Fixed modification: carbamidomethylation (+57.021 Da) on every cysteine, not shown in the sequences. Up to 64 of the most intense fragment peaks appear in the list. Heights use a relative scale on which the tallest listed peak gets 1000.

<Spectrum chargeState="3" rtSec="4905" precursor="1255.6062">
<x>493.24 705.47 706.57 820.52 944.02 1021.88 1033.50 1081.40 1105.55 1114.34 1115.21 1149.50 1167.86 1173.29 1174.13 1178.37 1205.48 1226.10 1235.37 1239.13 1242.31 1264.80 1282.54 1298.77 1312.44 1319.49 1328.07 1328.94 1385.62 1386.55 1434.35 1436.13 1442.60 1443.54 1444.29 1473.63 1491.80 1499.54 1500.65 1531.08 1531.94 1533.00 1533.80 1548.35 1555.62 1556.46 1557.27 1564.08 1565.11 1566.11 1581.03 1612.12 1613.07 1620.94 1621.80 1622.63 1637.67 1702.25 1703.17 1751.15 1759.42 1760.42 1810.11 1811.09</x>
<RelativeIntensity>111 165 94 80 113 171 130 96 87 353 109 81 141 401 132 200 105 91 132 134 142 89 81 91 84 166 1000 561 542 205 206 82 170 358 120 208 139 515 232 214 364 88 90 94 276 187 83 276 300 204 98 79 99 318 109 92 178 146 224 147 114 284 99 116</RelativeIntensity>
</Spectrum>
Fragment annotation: 493.24: y4, 705.47: y6 +VL, 820.52: y7 +D, 1021.88: y17(2+), 1178.37: y20(2+) +EAI, 1328.07: y22(2+) +WL, 1385.62: y23(2+) +D, 1442.60: y24(2+) +D, 1499.54: y25(2+) +L, 1564.08: y26(2+) +E, 1702.25: y28(2+) +YL, 1173.29: y29(3+) +N, 1473.63: b24(2+), 1531.08: b25(2+) +D, 1760.42: b29(2+), 1810.11: b30(2+) +V, 1612.12: y27-NH3(2+), 706.57: y6+i
Possible identities:
  TFNYLELDDWLEAIRPNEAYYRGDDVLSCVK: probable
Chemical formula: C169H250N42O54S; Calculated mass: 3763.7828 Da; Precursor error: +3.7 ppm; Explained intensity: 39%; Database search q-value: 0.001; Protein's organism: Trypanosoma brucei; Measured neutral mass: 3763.797 Da; Stretches of unproven order: T1-F2, Y4-L5, W10-L11, E12-I14, R15-D24, V26-L27, S28-C29

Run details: Derived from Trypanosoma brucei brucei TREU927. The sample: strain: TREU927; material: affinity-purified mitoribosomal small subunit assembly intermediate. Proteins were proteolysed with trypsin. The experiment used LTQ Orbitrap Elite as its mass spectrometer. Expect fragment mass errors of up to 0.5 m/z.